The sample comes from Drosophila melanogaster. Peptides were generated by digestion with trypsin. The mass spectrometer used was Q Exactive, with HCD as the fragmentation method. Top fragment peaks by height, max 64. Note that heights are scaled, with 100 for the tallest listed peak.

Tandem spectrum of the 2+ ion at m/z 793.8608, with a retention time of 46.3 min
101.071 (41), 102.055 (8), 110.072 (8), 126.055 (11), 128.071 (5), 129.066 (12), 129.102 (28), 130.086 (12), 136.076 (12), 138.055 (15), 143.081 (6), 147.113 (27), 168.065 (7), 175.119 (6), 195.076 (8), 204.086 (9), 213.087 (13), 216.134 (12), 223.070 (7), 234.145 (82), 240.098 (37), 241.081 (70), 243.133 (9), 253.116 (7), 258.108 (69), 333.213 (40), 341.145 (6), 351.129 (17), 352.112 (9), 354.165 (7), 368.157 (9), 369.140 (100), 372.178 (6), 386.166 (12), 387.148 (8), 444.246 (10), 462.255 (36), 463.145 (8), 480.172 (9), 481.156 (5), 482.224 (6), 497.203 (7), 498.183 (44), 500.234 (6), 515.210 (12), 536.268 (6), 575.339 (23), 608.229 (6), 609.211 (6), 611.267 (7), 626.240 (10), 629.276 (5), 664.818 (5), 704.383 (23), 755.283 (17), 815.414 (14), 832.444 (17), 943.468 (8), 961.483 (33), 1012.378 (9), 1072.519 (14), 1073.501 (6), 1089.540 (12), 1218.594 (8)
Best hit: (-17.03)-QEQEQEQELEVSK
Probability correct: 99%
Modifications: cyclisation to pyroglutamate on the N-terminus; Formula: C65H103N17O29; Monoisotopic mass: 1585.7108 Da; Precursor error: -2.3 ppm; Explained intensity: 87%; Bond coverage: 11 of 12; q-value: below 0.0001; Organism: Drosophila melanogaster; Observed mass: 1585.707 Da
Ion assignments:
101.071 41 Imm-Q
102.055 8 Imm-E
110.072 8 n/a
126.055 11 n/a
128.071 5 n/a
129.066 12 n/a
129.102 28 y1-H2O
130.086 12 y1-NH3
136.076 12 n/a
138.055 15 n/a
143.081 6 n/a
147.113 27 y1
168.065 7 n/a
175.119 6 n/a
195.076 8 n/a
204.086 9 n/a
213.087 13 a2
216.134 12 y2-H2O
223.070 7 b2-H2O
234.145 82 y2
240.098 37 internal EQ-H2O
241.081 70 b2
243.133 9 internal EL
253.116 7 n/a
258.108 69 internal EQ
333.213 40 y3
341.145 6 a3
351.129 17 b3-H2O
352.112 9 b3-NH3
354.165 7 internal ELE-H2O
368.157 9 internal QEQ-H2O
369.140 100 b3
372.178 6 internal ELE
386.166 12 internal QEQ
387.148 8 internal EQE
444.246 10 y4-H2O
462.255 36 y4
463.145 8 n/a
480.172 9 b4-H2O
481.156 5 b4-NH3
482.224 6 n/a
497.203 7 n/a
498.183 44 b4
500.234 6 internal EQEL
515.210 12 internal EQEQ
536.268 6 y9-H2O²⁺
575.339 23 y5
608.229 6 b5-H2O
609.211 6 b5-NH3
611.267 7 n/a
626.240 10 b5
629.276 5 n/a
664.818 5 y11-H2O²⁺
704.383 23 y6
755.283 17 b6
815.414 14 y7-NH3
832.444 17 y7
943.468 8 y8-H2O
961.483 33 y8
1012.378 9 b8
1072.519 14 y9-NH3
1073.501 6 n/a
1089.540 12 y9
1218.594 8 y10